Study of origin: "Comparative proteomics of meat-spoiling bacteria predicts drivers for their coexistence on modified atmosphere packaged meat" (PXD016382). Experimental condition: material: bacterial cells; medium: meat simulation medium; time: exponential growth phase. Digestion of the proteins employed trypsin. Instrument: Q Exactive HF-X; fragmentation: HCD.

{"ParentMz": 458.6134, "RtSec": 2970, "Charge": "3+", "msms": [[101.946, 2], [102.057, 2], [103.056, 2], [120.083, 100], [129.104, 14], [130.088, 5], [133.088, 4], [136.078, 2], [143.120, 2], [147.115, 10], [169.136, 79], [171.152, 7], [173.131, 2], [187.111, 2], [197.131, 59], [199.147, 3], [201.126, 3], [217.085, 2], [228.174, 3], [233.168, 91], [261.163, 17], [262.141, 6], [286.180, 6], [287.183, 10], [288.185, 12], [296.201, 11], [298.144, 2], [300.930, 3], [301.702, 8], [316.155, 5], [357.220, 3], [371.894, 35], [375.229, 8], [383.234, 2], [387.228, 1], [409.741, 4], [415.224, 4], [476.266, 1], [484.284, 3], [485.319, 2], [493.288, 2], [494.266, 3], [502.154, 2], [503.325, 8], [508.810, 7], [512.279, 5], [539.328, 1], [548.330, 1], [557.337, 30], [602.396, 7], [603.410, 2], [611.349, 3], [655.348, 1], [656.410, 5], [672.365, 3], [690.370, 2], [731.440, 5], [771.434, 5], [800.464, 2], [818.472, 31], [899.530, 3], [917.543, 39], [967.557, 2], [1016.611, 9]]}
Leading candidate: FLPVVSEVKLDK [0.99]
Mods: none
Error: +15.8 ppm
Intensity explained: 90%
Precursor neutral mass: 1372.818 Da
Identified fragments: 102.057: E immonium | 120.083: F immonium | 129.104: y1-H2O | 130.088: y1-NH3 | 147.115: y1 | 169.136: int(PV-CO) | 171.152: int(VV-CO) | 187.111: int(VS) | 197.131: int(PV) | 199.147: int(VV) | 217.085: int(SE) | 228.174: int(VK) | 233.168: a2 | 261.163: b2 | 262.141: y2 | 286.180: int(VVS) | 296.201: int(PVV) | 298.144: int(VSE-H2O) | 301.702: y5^2 | 316.155: int(VSE) | 357.220: y3-H2O | 371.894: y10^3 | 375.229: y3 | 383.234: int(PVVS) | 409.741: y7^2 | 415.224: int(VVSE) | 485.319: y4-H2O | 503.325: y4 | 508.810: y9^2 | 512.279: int(PVVSE) | 548.330: b10-NH3^2 | 557.337: y10^2 | 602.396: y5 | 611.349: int(PVVSEV) | 731.440: y6 | 800.464: y7-H2O | 818.472: y7 | 899.530: y8-H2O | 917.543: y8 | 1016.611: y9